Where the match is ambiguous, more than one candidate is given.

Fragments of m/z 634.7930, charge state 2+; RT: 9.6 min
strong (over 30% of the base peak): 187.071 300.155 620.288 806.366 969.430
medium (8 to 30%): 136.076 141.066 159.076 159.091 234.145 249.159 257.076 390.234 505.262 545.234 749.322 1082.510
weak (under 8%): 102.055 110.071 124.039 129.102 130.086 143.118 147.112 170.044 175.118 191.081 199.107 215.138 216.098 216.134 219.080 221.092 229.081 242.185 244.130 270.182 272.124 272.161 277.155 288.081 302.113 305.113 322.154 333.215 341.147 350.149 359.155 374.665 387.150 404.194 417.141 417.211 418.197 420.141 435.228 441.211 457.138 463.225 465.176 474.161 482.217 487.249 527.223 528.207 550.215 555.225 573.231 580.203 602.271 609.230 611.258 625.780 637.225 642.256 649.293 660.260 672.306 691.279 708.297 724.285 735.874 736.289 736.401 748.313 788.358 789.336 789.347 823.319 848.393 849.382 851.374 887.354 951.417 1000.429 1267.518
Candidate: GELYWDDGVSK
ID confidence: firm, 99%
Chemical formula: C57H81N13O20
Theoretical neutral mass: 1267.5721 Da
Error: -0.5 ppm
Bonds covered: 9 of 10
Observed mass: 1267.571 Da
Order taken from the database: G1-E2
Identified fragments:
102.055,immonium E
129.102,y1-18
130.086,y1-17
136.076,immonium Y
147.112,y1
159.076,a2
159.091,immonium W
187.071,b2
216.134,y2-18
234.145,y2
244.130,y5-18^2+
249.159,LY-28 internal
272.124,DGV internal
272.161,a3
277.155,LY internal
288.081,DDG internal
300.155,b3
302.113,WD internal
322.154,YW-28 internal
333.215,y3
350.149,YW internal
359.155,DGVS internal
387.150,DDGV internal
390.234,y4
417.141,WDD internal
465.176,YWD internal
474.161,WDDG internal
487.249,y5-18
505.262,y5
580.203,YWDD internal
602.271,y6-18
620.288,y6
649.293,b5
788.358,y7-18
789.347,y7-17
806.366,y7
951.417,y8-18
969.430,y8
1082.510,y9

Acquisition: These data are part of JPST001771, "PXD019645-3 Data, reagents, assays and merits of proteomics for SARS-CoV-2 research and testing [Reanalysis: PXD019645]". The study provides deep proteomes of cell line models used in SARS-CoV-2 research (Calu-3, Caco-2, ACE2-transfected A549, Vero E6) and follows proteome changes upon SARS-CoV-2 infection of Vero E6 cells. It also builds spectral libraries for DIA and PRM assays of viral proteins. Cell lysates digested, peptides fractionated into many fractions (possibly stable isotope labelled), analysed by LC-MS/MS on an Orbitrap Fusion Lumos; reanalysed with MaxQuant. Sample conditions: material: cells. The sample was digested using trypsin. Analysis was carried out on Orbitrap Fusion Lumos.